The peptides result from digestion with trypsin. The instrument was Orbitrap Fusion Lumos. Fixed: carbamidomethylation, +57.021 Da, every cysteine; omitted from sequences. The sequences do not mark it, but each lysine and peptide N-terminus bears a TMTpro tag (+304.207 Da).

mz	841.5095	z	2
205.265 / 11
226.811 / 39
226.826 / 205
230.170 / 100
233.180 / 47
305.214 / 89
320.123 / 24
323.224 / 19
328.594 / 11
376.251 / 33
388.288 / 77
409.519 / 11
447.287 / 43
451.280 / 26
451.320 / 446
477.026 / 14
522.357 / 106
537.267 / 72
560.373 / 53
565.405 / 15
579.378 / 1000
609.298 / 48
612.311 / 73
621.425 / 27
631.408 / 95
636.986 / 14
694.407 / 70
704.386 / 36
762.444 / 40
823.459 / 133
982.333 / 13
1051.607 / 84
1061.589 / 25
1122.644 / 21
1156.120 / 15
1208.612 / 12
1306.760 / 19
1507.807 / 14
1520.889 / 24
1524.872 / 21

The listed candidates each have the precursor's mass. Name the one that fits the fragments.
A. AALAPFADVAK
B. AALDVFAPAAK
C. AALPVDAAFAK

Option: A; peptide: AALAPFADVAK.

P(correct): 99%
Ions assigned:
305.214	whole tag
376.251	b(1)
447.287	b(2)
451.320	y(1)
522.357	y(2)
560.373	b(3)
621.425	y(3)
631.408	b(4)
1051.607	y(7)
1061.589	b(8)
1122.644	y(8)
1306.760	y(10)